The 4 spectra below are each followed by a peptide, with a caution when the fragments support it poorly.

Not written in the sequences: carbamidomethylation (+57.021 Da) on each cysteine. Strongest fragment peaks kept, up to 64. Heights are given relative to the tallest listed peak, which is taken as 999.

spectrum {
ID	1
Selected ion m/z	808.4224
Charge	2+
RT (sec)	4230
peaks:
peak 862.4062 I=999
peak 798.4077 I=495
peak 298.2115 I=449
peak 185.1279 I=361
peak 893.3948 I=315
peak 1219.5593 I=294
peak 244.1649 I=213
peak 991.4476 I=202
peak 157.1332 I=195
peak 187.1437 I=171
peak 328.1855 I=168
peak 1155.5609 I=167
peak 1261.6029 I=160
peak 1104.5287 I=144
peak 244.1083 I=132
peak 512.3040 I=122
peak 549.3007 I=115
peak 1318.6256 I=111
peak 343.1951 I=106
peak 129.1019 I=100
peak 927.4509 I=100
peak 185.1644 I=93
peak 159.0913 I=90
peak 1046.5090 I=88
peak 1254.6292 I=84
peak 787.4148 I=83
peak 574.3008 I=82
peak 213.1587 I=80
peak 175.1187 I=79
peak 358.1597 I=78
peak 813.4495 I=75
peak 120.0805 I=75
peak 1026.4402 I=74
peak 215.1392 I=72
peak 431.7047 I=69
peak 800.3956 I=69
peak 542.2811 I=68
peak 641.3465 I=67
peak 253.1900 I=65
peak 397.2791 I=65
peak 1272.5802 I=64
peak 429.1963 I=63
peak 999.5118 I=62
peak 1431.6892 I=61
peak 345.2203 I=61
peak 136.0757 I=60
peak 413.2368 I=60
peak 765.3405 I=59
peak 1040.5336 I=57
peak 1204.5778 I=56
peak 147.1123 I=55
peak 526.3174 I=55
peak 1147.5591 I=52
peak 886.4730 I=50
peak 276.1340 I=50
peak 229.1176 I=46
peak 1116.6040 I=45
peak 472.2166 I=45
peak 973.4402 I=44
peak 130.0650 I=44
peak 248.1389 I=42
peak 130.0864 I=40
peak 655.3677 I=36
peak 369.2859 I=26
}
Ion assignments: 175.1187: y1 +R | 345.2203: y3 +AV | 862.4062: y8 | 431.7047: y8++ | 991.4476: y9 +E | 1104.5287: y10 +L | 1219.5593: y11 +D | 1318.6256: y12 +V | 185.1279: b2 +AI | 298.2115: b3 +L | 397.2791: b4 +V | 512.3040: b5 +D | 798.4077: y8-CH4SO | 927.4509: y9-CH4SO | 973.4402: y9-H2O | 1040.5336: y10-CH4SO | 1155.5609: y11-CH4SO | 1254.6292: y12-CH4SO | 157.1332: a2 | 369.2859: a4 | 185.1644: LV-CO internal | 213.1587: LV internal | 229.1176: DL internal | 328.1855: LVD internal | 358.1597: DLE internal
Peptide call: AILVDLEPGTM[+15.9949]DAVR (80%) / AILVDLEPGTMDSVR (15%)
Different peptides fit this precursor.
Likely interfering peptide: WGLGGTCVNVGCIPK [z=2] - 147.1123: y1 | 244.1083: b2 | 244.1649: y2 | 574.3008: y5 | 787.4148: y7 | 886.4730: y8 | 1046.5090: y9 | 1147.5591: y10 | 1204.5778: y11 | 1261.6029: y12

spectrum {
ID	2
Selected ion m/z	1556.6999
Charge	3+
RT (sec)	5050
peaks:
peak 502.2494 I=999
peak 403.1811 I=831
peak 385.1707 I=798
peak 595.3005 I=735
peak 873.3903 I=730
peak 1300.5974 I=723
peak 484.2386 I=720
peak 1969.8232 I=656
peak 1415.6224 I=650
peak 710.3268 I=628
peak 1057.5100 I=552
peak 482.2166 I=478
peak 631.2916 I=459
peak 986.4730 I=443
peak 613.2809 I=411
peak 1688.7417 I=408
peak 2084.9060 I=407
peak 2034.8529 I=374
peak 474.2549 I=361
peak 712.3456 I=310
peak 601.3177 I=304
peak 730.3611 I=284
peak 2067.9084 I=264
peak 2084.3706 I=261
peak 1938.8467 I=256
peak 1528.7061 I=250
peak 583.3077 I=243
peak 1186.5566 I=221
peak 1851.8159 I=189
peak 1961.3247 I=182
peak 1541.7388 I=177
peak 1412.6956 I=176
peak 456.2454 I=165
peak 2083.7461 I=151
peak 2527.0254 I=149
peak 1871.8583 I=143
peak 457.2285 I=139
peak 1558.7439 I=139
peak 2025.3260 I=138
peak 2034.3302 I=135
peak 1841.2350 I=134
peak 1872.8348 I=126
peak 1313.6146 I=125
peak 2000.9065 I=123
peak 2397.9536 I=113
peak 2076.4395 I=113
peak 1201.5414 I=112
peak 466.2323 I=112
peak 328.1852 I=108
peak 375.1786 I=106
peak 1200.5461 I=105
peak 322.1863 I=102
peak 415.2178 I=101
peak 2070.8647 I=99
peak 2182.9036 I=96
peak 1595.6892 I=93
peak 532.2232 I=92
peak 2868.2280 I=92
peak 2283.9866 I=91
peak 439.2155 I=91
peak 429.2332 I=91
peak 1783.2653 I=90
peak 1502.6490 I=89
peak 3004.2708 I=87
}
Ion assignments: 322.1863: y2 +FR | 482.2166: y3 +C | 595.3005: y4 +I | 710.3268: y5 +D | 873.3903: y6 +Y | 986.4730: y7 +L | 1057.5100: y8 +A | 1186.5566: y9 +E | 1300.5974: y10 +N | 1415.6224: y11 +D | 1528.7061: y12 +I | 1688.7417: y13 +C | 1851.8159: y14 +Y | 1938.8467: y15 +S | 2182.9036: y17 +DE | 2527.0254: y20 +ENT | 1502.6490: y24++ | 1595.6892: y26++ +SV | 403.1811: b4 | 502.2494: b5 +V | 601.3177: b6 +V | 730.3611: b7 +E | 385.1707: b4-H2O | 484.2386: b5-H2O | 583.3077: b6-H2O | 712.3456: b7-H2O | 474.2549: a5 | 328.1852: VVE internal | 415.2178: DTVV internal | 429.2332: TVVE internal | 456.2454: LVEN internal
Peptide call: VSDTVVEPYNCTLSVHQLVENTDESYCIDNEALYDICFR (99%)
Modifications: only the fixed ones
Molecular formula: C200H303N51O72S3
Bond coverage: 22 of 38

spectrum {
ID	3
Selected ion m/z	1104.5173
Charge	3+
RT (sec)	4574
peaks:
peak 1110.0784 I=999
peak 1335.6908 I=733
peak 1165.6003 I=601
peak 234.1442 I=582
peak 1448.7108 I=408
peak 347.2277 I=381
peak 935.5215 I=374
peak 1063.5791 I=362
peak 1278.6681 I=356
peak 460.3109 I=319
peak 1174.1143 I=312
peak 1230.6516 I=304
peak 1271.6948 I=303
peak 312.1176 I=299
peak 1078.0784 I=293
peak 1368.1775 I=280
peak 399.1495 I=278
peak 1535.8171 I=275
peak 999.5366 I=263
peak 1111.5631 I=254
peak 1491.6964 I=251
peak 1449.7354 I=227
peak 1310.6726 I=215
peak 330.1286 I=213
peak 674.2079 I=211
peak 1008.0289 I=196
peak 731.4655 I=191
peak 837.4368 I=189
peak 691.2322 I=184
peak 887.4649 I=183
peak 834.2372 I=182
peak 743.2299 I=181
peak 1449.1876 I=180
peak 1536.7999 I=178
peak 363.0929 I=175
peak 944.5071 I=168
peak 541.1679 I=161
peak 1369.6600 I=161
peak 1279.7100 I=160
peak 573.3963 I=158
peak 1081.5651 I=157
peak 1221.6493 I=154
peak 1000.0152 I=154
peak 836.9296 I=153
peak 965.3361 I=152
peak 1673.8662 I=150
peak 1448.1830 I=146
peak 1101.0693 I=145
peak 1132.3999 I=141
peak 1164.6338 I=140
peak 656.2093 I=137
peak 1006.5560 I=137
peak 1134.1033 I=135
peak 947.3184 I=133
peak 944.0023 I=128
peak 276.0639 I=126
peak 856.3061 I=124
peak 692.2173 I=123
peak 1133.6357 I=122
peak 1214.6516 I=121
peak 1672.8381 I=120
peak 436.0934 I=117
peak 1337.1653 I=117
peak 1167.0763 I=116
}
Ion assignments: 234.1442: y2 +SK | 347.2277: y3 +I | 460.3109: y4 +L | 573.3963: y5 +L | 731.4655: y7 +GT | 935.5215: y9 +GM[+15.9949] | 1006.5560: y10 +A | 1063.5791: y11 +G | 1164.6338: y12 +T | 1221.6493: y13 +G | 1278.6681: y14 +G | 1335.6908: y15 +G | 1535.8171: y17 +SL | 836.9296: y18++ +H | 887.4649: y19++ +T | 944.0023: y20++ +L | 1008.0289: y21++ +Q | 1081.5651: y22++ +F | 1110.0784: y23++ +G | 1174.1143: y24++ +Q | 1230.6516: y25++ +L | 1310.6726: y26++ +C | 1368.1775: y27++ +D | 1448.1830: y28++ +C | 1491.6964: y29++ +S | 330.1286: b3 +EAE | 692.2173: b6 +SCD | 965.3361: b8 +CL | 1271.6948: y15-CH4SO | 1078.0784: y23-CH4SO++ | 1101.0693: y23-H2O++ | 1165.6003: y24-NH3++ | 312.1176: b3-H2O | 399.1495: b4-H2O | 674.2079: b6-H2O | 834.2372: b7-H2O | 947.3184: b8-H2O | 1132.3999: b10-H2O | 276.0639: CD internal | 436.0934: CDC internal | 837.4368: y18++ iso1 | 944.5071: y20++ iso1
Peptide call: EAESCDCLQGFQLTHSLGGGTGAGM[+15.9949]GTLLISK (95%)
Modifications: oxidation on M25
Molecular formula: C137H223N39O50S3
Bond coverage: 25 of 31

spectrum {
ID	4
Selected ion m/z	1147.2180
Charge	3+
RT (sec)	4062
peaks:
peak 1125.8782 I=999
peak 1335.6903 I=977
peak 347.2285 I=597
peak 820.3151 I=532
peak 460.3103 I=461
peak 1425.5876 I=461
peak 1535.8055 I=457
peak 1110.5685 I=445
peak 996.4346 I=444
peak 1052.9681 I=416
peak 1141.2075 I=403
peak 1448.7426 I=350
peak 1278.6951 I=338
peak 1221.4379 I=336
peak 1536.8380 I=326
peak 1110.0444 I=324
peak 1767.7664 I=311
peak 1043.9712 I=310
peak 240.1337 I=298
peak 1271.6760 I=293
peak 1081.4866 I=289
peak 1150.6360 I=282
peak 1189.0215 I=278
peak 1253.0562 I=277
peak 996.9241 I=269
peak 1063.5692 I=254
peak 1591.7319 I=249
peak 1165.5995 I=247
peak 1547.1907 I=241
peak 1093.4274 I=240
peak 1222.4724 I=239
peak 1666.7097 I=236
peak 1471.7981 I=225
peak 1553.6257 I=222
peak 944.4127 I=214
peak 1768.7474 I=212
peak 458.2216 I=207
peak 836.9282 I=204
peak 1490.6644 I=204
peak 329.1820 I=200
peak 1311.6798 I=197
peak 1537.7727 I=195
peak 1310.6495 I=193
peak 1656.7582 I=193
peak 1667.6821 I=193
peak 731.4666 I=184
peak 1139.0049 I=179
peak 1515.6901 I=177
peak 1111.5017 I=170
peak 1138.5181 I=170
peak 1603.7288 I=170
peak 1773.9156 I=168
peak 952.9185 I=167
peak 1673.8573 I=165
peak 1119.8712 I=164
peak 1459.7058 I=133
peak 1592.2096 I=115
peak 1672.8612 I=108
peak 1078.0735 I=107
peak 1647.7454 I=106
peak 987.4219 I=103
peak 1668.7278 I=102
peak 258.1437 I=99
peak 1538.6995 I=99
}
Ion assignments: 347.2285: y3 +ISK | 460.3103: y4 +L | 731.4666: y7 +GTL | 1063.5692: y11 | 1278.6951: y14 +GGT | 1335.6903: y15 +G | 1535.8055: y17 +SL | 1672.8612: y18 +H | 836.9282: y18++ | 1773.9156: y19 +T | 1310.6495: y26++ | 1591.7319: y31++ | 258.1437: b2 +KE | 329.1820: b3 +A | 458.2216: b4 +E | 820.3151: b7 +SCD | 1093.4274: b9 +CL | 1425.5876: b12 +QGF | 1553.6257: b13 +Q | 1666.7097: b14 +L | 1767.7664: b15 +T | 952.9185: b16++ +H | 996.4346: b17++ +S | 1052.9681: b18++ +L | 1081.4866: b19++ +G | 1138.5181: b21++ +GG | 1189.0215: b22++ +T | 1253.0562: b24++ +GA | 1490.6644: b29++ | 1547.1907: b30++ +L | 1603.7288: b31++ +I | 1471.7981: y17-CH4SO | 1165.5995: y24-NH3++ | 1647.7454: y32-NH3++ | 240.1337: b2-H2O | 944.4127: b16-NH3++ | 987.4219: b17-H2O++ | 1043.9712: b18-H2O++ | 1538.6995: b30-NH3++ | 1125.8782: precursor-CH4SO+++ | 1141.2075: precursor-H2O+++ | 1673.8573: y18 iso1
Peptide call: KEAESCDCLQGFQLTHSLGGGTGAGM[+15.9949]GTLLISK (75%) / KEAESCDCLQGFQLTHSLGGGTGSGMGTLLISK (25%)
Different peptides fit this precursor.

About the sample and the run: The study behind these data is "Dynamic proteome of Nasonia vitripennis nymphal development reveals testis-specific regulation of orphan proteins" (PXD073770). Sample origin: Nasonia vitripennis. Tissues crushed in liquid nitrogen, lysed in PBS with 0.1% SDS and protease inhibitors; 15 µg short-run SDS-PAGE, single band in-gel reduced, alkylated, trypsin-digested; label-free nanoLC-MS/MS on Q Exactive HF. Peptides were produced with trypsin as the protease. Which instrument? Q Exactive HF.